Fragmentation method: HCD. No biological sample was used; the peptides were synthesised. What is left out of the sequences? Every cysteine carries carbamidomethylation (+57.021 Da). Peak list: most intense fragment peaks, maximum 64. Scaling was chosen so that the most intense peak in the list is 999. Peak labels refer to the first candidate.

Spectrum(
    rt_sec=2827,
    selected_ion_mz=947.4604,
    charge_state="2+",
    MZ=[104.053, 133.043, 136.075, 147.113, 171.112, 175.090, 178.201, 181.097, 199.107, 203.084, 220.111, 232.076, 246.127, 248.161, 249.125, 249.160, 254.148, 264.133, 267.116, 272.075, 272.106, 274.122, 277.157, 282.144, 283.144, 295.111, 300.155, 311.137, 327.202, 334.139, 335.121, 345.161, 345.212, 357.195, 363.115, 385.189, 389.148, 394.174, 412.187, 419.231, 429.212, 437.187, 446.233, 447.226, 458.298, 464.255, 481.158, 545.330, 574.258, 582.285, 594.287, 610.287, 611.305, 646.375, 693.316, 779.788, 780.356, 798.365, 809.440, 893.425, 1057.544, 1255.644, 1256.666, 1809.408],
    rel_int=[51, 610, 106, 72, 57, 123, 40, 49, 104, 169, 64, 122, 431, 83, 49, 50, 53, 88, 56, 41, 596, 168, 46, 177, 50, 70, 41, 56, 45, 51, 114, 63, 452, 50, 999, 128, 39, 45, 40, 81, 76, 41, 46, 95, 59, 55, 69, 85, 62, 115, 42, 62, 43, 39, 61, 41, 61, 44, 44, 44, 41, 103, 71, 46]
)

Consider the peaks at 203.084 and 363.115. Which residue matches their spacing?
The difference is 160.031, which corresponds to cysteine (C) with carbamidomethylation, residue mass 160.031.

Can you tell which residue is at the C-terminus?
Lysine, written K.

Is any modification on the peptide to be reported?
None to report.

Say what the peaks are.
147.113 y1, 248.161 y2, 345.212 y3, 458.298 y4, 545.330 y5, 646.375 y6, 809.440 y7, 1057.544 y9, 1255.644 y11, 203.084 b2, 363.115 b3, 327.202 y3-18, 175.090 a2, 335.121 a3, 282.144 int PTT-18, 300.155 int PTT, 345.161 int ACI, 394.174 int TFY-18, 412.187 int TFY, 437.187 int CIY, 447.226 int PTTF, 610.287 int PTTFY, 104.053 Imm-M, 133.043 Imm-C(cam), 136.075 Imm-Y

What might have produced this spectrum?
1) MACIYPTTFYTSLPTK: 99%

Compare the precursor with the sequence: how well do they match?
Error +0.5 ppm vs. calculated m/z 947.4599.